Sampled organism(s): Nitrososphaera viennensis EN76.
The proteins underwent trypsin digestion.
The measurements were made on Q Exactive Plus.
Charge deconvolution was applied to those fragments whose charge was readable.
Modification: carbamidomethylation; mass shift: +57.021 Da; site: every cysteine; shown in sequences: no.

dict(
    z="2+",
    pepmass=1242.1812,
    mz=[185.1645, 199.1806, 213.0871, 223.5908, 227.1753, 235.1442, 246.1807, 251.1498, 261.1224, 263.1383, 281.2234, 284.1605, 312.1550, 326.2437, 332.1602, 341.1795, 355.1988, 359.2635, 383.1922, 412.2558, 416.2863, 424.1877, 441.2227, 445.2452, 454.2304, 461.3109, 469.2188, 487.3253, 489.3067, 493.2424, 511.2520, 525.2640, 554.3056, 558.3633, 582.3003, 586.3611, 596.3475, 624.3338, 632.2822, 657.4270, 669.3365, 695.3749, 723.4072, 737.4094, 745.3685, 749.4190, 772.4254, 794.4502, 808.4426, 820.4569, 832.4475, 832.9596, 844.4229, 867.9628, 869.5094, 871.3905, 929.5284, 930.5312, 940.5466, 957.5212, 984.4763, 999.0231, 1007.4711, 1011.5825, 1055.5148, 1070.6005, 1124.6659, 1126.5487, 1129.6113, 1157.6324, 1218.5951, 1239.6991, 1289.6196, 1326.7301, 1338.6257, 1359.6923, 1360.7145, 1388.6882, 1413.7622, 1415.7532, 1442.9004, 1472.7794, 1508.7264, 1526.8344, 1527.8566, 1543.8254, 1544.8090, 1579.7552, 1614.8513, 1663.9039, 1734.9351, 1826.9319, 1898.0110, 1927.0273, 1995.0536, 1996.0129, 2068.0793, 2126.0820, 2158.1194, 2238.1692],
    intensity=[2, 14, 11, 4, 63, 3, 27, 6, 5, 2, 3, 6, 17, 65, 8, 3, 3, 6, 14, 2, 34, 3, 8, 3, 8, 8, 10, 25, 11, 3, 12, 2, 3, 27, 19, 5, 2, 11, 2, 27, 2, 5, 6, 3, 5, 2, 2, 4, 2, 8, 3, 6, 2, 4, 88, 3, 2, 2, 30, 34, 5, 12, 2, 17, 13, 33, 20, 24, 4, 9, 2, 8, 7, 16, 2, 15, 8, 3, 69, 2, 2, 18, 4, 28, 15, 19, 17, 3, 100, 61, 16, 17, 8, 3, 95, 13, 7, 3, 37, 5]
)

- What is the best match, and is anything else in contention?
  LLVYPYAHLSSDLAAPDVAAGIVK [99%]

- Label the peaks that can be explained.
  a2 199.1806 | internal PD 213.0871 | b2 227.1753 | internal VY-CO 235.1442 | y2 246.1807 | internal HL 251.1498 | internal YP 261.1224 | internal VY 263.1383 | internal PDV 312.1550 | b3 326.2437 | internal PYA 332.1602 | y3 359.2635 | internal APDV 383.1922 | y4 416.2863 | internal YPY 424.1877 | internal PDVAA 454.2304 | a4 461.3109 | internal PYAH 469.2188 | y5 487.3253 | b4 489.3067 | internal PDVAAG 511.2520 | y6 558.3633 | internal PYAHL 582.3003 | b5 586.3611 | y7 657.4270 | internal PYAHLS 669.3365 | b6 749.4190 | b7 820.4569 | y17 2+ 832.4475 | y18 2+ 867.9628 | y9 869.5094 | a8 929.5284 | y10 940.5466 | b8 957.5212 | b19 2+ 999.0231 | y11 1011.5825 | b9 1070.6005 | y12 1124.6659 | b10 1157.6324 | y13 1239.6991 | y14 1326.7301 | b12 1359.6923 | y15 1413.7622 | b13 1472.7794 | y16 1526.8344 | b14 1543.8254 | b15 1614.8513 | y17 1663.9039 | y18 1734.9351 | b17 1826.9319 | y19 1898.0110 | y20 1995.0536 | b20 2068.0793 | y21 2158.1194 | b22 2238.1692

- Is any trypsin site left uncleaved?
  Zero missed sites.